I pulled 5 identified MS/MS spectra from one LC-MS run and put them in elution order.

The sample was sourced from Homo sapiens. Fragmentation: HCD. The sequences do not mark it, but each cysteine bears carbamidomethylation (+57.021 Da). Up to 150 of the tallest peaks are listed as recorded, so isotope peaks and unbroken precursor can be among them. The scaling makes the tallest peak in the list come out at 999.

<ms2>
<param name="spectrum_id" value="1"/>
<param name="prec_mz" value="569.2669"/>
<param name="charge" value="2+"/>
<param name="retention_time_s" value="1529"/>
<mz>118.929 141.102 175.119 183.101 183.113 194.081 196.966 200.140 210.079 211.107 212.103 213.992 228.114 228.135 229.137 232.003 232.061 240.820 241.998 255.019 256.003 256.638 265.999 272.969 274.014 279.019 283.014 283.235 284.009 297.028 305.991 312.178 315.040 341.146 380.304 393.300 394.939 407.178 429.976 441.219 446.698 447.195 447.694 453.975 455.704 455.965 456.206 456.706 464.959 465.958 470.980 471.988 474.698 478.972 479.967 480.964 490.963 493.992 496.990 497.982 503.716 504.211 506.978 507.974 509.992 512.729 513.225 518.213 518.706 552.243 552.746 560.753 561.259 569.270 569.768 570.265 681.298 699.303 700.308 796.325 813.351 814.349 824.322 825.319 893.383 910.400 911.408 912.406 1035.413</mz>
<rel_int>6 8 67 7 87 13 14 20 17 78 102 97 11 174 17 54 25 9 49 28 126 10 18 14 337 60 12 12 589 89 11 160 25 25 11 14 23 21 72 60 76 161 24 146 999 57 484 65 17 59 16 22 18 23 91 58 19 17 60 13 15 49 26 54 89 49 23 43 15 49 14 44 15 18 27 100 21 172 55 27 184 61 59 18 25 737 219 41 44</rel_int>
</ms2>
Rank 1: LNPNEEEHR, confident
Mass error: -1.6 ppm
Order not shown by the fragments: none
Peak labels: 175.12 is y1 +R, 312.18 is y2 +H, 441.22 is y3 +E, 699.30 is y5 +EE, 813.35 is y6 +N, 407.18 is y6++, 910.40 is y7 +P, 455.70 is y7++, 512.73 is y8++ +N, 228.14 is b2 +LN, 681.30 is y5-H2O, 341.15 is y5-H2O++, 796.33 is y6-NH3, 893.38 is y7-NH3, 446.70 is y7-H2O++, 447.20 is y7-NH3++, 503.72 is y8-H2O++, 504.21 is y8-NH3++, 211.11 is b2-NH3, 200.14 is a2, 560.75 is parent-NH3++, 569.27 is parent++, 212.10 is int NP, 229.14 is b2 M+1, 447.69 is y7-NH3++ M+1, 456.21 is y7++ M+1, 456.71 is y7++ M+2, 561.26 is parent-NH3++ M+1, 700.31 is y5 M+1, 814.35 is y6 M+1, 911.41 is y7 M+1, 912.41 is y7 M+2

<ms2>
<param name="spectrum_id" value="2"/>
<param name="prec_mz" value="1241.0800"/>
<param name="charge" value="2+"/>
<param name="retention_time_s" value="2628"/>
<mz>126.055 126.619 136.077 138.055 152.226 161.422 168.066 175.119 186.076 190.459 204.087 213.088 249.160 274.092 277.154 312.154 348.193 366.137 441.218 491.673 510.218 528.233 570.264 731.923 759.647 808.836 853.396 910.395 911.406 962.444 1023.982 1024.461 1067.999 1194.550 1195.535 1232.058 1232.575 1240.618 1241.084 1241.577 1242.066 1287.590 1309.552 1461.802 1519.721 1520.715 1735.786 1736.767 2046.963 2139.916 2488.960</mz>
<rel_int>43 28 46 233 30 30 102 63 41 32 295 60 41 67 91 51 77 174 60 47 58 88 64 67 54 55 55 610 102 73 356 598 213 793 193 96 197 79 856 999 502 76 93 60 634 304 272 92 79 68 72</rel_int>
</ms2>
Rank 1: LYASPDVSEPIDGLNPNEEEHR, confident
Mass error: -0.0 ppm
Order not shown by the fragments: L1-Y2, P5-V7, S8-E9, P10-I11, G13-L14, P16-E18, E20-H21
Peak labels: 175.12 is y1 +R, 441.22 is y3 +EH, 570.26 is y4 +E, 910.40 is y7 +PNE, 1024.46 is y8 +N, 1194.55 is y10 +GL, 1309.55 is y11 +D, 1519.72 is y13 +PI, 1735.79 is y15 +SE, 2046.96 is y18 +PDV, 1023.98 is y18++, 277.15 is b2 +LY, 348.19 is b3 +A, 962.44 is b9, 1287.59 is b12 +PID, 249.16 is a2, 1232.06 is parent-H2O++, 1232.58 is parent-NH3++, 1241.08 is parent++, 213.09 is int PD, 312.15 is int PDV, 528.23 is int PDVSE, 136.08 is Imm-Y, 911.41 is y7 M+1, 1241.58 is parent++ M+1, 1520.72 is y13 M+1

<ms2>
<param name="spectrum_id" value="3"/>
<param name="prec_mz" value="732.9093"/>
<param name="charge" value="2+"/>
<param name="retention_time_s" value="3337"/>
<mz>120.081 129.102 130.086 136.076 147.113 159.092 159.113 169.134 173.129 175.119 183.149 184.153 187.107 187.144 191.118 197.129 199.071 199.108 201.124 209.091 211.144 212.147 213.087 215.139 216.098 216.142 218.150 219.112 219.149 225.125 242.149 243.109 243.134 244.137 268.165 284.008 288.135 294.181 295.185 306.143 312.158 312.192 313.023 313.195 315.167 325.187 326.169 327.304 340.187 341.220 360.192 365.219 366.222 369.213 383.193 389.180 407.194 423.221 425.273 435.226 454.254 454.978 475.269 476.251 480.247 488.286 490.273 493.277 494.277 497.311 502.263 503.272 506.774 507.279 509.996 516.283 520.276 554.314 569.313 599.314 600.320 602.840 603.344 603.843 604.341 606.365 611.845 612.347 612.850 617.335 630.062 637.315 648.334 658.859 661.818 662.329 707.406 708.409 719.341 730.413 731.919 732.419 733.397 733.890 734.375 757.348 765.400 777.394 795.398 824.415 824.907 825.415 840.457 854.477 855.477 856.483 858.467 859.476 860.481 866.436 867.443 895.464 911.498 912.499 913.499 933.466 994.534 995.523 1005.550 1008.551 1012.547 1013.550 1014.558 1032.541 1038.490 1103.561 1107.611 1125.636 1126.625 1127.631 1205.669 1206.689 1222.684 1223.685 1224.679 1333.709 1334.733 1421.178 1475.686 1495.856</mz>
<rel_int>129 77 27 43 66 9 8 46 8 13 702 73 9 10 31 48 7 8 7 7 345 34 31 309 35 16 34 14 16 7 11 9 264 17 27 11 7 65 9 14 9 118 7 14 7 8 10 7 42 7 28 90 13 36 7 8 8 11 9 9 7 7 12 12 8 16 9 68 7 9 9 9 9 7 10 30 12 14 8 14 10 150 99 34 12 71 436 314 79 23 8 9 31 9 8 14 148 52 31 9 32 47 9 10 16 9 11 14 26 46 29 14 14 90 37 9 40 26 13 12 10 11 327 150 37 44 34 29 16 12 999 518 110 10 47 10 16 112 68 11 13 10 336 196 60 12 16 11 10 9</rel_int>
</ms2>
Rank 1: IEPITGFTLQFAK, confident
Mass error: +1.1 ppm
Order not shown by the fragments: I1-E2
Peak labels: 147.11 is y1 +K, 218.15 is y2 +A, 365.22 is y3 +F, 493.28 is y4 +Q, 606.37 is y5 +L, 707.41 is y6 +T, 854.48 is y7 +F, 911.50 is y8 +G, 1012.55 is y9 +T, 506.77 is y9++, 1125.64 is y10 +I, 1222.68 is y11 +P, 611.85 is y11++, 243.13 is b2 +IE, 340.19 is b3 +P, 554.31 is b5 +IT, 129.10 is y1-H2O, 130.09 is y1-NH3, 201.12 is y2-NH3, 475.27 is y4-H2O, 476.25 is y4-NH3, 994.53 is y9-H2O, 995.52 is y9-NH3, 1107.61 is y10-H2O, 602.84 is y11-H2O++, 1333.71 is y12-H2O, 225.13 is b2-H2O, 215.14 is a2, 312.19 is a3, 183.15 is int PI-CO, 191.12 is int FA-CO, 211.14 is int PI, 219.11 is int FA, 242.15 is int LQ, 288.14 is int TGF-H2O, 306.14 is int TGF, 369.21 is int PITG, 407.19 is int TGFT, 516.28 is int PITGF, 120.08 is Imm-F, 184.15 is int PI-CO M+1, 212.15 is int PI M+1, 216.14 is a2 M+1, 244.14 is b2 M+1, 313.20 is a3 M+1, 366.22 is y3 M+1, 494.28 is y4 M+1, 507.28 is y9++ M+1, 603.34 is y11-H2O++ M+1, 603.84 is y11-H2O++ M+2, 604.34 is y11-H2O++ M+3, 612.35 is y11++ M+1, 612.85 is y11++ M+2, 708.41 is y6 M+1, 855.48 is y7 M+1, 856.48 is y7 M+2, 912.50 is y8 M+1, 913.50 is y8 M+2, 1013.55 is y9 M+1, 1014.56 is y9 M+2, 1223.69 is y11 M+1, 1224.68 is y11 M+2

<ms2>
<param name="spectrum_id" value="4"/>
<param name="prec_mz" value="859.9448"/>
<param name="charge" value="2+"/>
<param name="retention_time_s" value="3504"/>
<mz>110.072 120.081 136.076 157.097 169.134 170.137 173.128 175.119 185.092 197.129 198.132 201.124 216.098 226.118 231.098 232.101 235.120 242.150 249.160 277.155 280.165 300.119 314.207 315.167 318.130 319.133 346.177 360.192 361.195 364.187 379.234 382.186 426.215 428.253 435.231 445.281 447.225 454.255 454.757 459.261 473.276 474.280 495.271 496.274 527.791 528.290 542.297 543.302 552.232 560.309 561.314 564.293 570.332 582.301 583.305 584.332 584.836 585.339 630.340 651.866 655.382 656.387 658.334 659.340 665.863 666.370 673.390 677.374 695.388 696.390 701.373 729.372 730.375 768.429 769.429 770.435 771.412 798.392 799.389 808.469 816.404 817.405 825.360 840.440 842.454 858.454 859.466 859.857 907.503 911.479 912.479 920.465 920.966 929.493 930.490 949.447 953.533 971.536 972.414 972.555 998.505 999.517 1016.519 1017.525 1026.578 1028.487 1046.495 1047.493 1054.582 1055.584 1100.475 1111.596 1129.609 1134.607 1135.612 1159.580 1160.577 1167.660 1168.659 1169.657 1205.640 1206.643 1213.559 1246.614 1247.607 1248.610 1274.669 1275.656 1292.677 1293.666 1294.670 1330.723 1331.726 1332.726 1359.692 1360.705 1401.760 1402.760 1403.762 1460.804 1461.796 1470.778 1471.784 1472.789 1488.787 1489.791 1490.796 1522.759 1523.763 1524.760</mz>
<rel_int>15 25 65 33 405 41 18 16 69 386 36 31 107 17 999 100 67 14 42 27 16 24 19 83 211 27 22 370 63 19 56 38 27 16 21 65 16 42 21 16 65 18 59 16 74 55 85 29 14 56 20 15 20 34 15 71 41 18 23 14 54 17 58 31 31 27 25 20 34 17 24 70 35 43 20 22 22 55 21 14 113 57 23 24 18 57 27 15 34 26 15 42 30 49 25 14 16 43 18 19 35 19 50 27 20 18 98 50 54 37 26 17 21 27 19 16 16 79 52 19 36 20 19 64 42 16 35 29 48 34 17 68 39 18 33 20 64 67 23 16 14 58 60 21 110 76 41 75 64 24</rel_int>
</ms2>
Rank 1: PVYISLPHFLYASPD, confident
Mass error: +2.0 ppm
Order not shown by the fragments: P1-V2, P14-D15
Peak labels: 231.10 is y2 +PD, 318.13 is y3 +S, 552.23 is y5 +YA, 949.45 is y8 +HFL, 1046.50 is y9 +P, 1159.58 is y10 +L, 1246.61 is y11 +S, 1359.69 is y12 +I, 1522.76 is y13 +Y, 197.13 is b2 +PV, 360.19 is b3 +Y, 473.28 is b4 +I, 560.31 is b5 +S, 673.39 is b6 +L, 907.50 is b8 +PH, 454.26 is b8++, 1054.58 is b9 +F, 527.79 is b9++, 1167.66 is b10 +L, 584.33 is b10++, 1330.72 is b11 +Y, 665.86 is b11++, 1401.76 is b12 +A, 1488.79 is b13 +S, 300.12 is y3-H2O, 1028.49 is y9-H2O, 542.30 is b5-H2O, 655.38 is b6-H2O, 1470.78 is b13-H2O, 169.13 is a2, 445.28 is a4, 1026.58 is a9, 157.10 is int SP-CO, 173.13 is int IS-CO, 185.09 is int SP, 201.12 is int IS, 235.12 is int PH, 249.16 is int YI-CO, 277.16 is int YI, 314.21 is int ISL, 346.18 is int YIS-H2O, 364.19 is int YIS, 382.19 is int PHF, 495.27 is int LPHF, 658.33 is int PHFLY, 729.37 is int PHFLYA, 110.07 is Imm-H, 120.08 is Imm-F, 136.08 is Imm-Y, 170.14 is a2 M+1, 198.13 is b2 M+1, 232.10 is y2 M+1, 319.13 is y3 M+1, 361.20 is b3 M+1, 454.76 is b8++ M+1, 474.28 is b4 M+1, 496.27 is int LPHF M+1, 528.29 is b9++ M+1, 543.30 is b5-H2O M+1, 561.31 is b5 M+1, 584.84 is b10++ M+1, 585.34 is b10++ M+2, 656.39 is b6-H2O M+1, 659.34 is int PHFLY M+1, 666.37 is b11++ M+1, 730.38 is int PHFLYA M+1, 1047.49 is y9 M+1, 1055.58 is b9 M+1, 1160.58 is y10 M+1, 1168.66 is b10 M+1, 1169.66 is b10 M+2, 1247.61 is y11 M+1, 1248.61 is y11 M+2, 1331.73 is b11 M+1, 1332.73 is b11 M+2, 1360.71 is y12 M+1, 1402.76 is b12 M+1, 1403.76 is b12 M+2, 1471.78 is b13-H2O M+1, 1472.79 is b13-H2O M+2, 1489.79 is b13 M+1, 1490.80 is b13 M+2, 1523.76 is y13 M+1, 1524.76 is y13 M+2

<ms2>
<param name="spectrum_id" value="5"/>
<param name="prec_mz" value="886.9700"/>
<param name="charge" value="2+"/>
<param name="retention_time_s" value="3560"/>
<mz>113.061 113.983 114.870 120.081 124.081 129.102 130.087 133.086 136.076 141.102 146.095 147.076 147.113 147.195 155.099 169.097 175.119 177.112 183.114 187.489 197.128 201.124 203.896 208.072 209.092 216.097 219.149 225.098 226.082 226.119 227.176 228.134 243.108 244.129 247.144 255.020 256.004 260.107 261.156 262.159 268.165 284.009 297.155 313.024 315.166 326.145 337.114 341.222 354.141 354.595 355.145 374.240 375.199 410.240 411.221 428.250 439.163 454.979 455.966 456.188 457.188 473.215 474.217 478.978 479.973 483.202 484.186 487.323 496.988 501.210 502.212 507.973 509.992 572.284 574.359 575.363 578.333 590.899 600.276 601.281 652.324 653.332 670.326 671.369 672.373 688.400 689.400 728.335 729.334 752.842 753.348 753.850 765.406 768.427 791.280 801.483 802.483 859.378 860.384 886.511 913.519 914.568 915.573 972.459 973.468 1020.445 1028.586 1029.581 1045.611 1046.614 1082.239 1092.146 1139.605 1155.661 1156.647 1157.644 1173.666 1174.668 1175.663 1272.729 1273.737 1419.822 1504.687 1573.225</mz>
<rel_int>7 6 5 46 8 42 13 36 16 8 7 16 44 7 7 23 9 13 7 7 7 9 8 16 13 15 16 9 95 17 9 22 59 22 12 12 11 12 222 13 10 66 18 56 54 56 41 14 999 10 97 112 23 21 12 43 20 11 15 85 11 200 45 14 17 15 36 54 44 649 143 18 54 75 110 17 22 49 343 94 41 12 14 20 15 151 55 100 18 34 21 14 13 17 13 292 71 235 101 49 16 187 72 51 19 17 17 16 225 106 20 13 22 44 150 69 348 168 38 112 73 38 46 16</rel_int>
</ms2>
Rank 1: (-17.03)-QNQFVQMILNSLINK, confident
Mass error: -2.1 ppm
Order not shown by the fragments: Q1-N2
Peak labels: 147.11 is y1 +K, 261.16 is y2 +N, 374.24 is y3 +I, 487.32 is y4 +L, 574.36 is y5 +S, 688.40 is y6 +N, 801.48 is y7 +L, 914.57 is y8 +I, 1045.61 is y9 +M, 1173.67 is y10 +Q, 1272.73 is y11 +V, 226.08 is b2 +(-17.03)-QN, 354.14 is b3 +Q, 501.21 is b4 +F, 600.28 is b5 +V, 728.34 is b6 +Q, 859.38 is b7 +M, 972.46 is b8 +I, 129.10 is y1-H2O, 130.09 is y1-NH3, 244.13 is y2-NH3, 671.37 is y6-NH3, 1028.59 is y9-NH3, 1155.66 is y10-H2O, 1156.65 is y10-NH3, 578.33 is y10-H2O++, 208.07 is b2-H2O, 337.11 is b3-NH3, 483.20 is b4-H2O, 484.19 is b4-NH3, 326.15 is a3, 473.22 is a4, 572.28 is a5, 183.11 is int SL-H2O, 201.12 is int SL, 219.15 is int FV-CO, 227.18 is int IL, 228.13 is int VQ, 243.11 is int NQ, 247.14 is int FV, 260.11 is int QM, 297.16 is int LNS-H2O, 315.17 is int LNS, 428.25 is int ILNS, 120.08 is Imm-F, 262.16 is y2 M+1, 355.15 is b3 M+1, 474.22 is a4 M+1, 502.21 is b4 M+1, 575.36 is y5 M+1, 601.28 is b5 M+1, 672.37 is y6-NH3 M+1, 689.40 is y6 M+1, 729.33 is b6 M+1, 802.48 is y7 M+1, 860.38 is b7 M+1, 915.57 is y8 M+1, 973.47 is b8 M+1, 1029.58 is y9-NH3 M+1, 1046.61 is y9 M+1, 1157.64 is y10-NH3 M+1, 1174.67 is y10 M+1, 1175.66 is y10 M+2, 1273.74 is y11 M+1